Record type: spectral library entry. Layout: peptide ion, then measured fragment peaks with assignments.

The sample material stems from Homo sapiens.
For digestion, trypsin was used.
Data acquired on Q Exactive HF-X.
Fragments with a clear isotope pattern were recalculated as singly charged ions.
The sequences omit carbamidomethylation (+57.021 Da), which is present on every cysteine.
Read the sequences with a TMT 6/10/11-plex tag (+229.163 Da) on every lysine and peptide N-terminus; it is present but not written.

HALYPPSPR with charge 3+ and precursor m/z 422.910
100.11	3	?
101.07	2	?
110.07	100	immonium H
112.09	3	immonium R-NH3
115.09	3	?
116.07	2	?
120.08	2	?
136.08	27	immonium Y
158.09	6	y1-NH3
173.13	3	?
173.15	3	?
175.12	25	y1
184.12	2	b1^2
197.13	4	?
210.03	15	?
212.02	15	?
212.14	3	?
213.49	4	?
230.17	45	tag ion
237.17	9	?
248.18	5	?
249.10	3	?
255.15	6	y2-NH3
262.18	5	?
272.17	3	y2
274.19	2	?
288.20	13	?
315.20	2	?
318.21	3	?
344.21	11	?
367.23	17	b1
376.28	29	?
386.26	3	?
429.30	3	?
433.30	5	?
438.27	29	b2
440.27	5	?
445.26	3	?
456.26	22	y4
457.30	21	?
473.30	3	?
473.33	64	?
514.32	8	?
514.36	3	?
530.35	4	?
540.34	23	?
546.38	6	?
551.35	18	b3
553.31	25	y5
558.29	4	?
558.35	52	?
568.33	4	?
610.39	3	?
613.39	4	?
629.42	6	?
639.40	7	?
657.41	16	?
674.35	3	?
687.41	3	?
690.42	4	?
851.48	2	?
916.53	4	?
1066.63	2	?
1110.59	2	?
Posterior probability: 0.99

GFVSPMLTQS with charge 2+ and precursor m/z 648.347
101.07	7	immonium Q
110.07	21	?
119.08	8	?
120.08	16	immonium F
136.08	10	?
158.09	4	?
167.08	6	?
173.15	6	?
175.12	12	?
176.16	5	?
183.15	5	?
185.09	5	?
186.15	4	?
187.14	4	?
188.16	5	?
195.08	4	?
197.13	4	?
199.07	8	?
212.10	5	?
215.14	6	?
216.10	22	y2-H2O
217.08	18	y2-NH3
224.10	5	?
229.10	7	?
230.11	18	?
230.17	100	tag ion
233.16	6	?
234.11	6	y2
248.18	10	?
257.08	6	?
261.16	9	?
287.19	5	b1
289.16	7	?
318.13	4	y3-NH3
330.27	4	?
376.28	17	?
380.19	4	?
406.26	7	a2
433.30	5	?
434.26	21	b2
473.33	17	?
505.33	9	a3
533.33	28	b3
552.37	4	?
573.35	6	?
592.37	6	a4
602.35	45	b4-H2O
620.36	56	b4
655.41	6	?
676.41	4	?
699.40	8	b5-H2O
702.39	5	?
758.46	5	?
820.46	19	a6
848.45	49	b6
869.57	4	?
871.54	4	?
927.64	21	?
933.54	6	a7
961.54	7	b7
1024.69	66	?
1171.76	9	?
1420.71	4	?
1787.16	8	?
Posterior probability: 0.99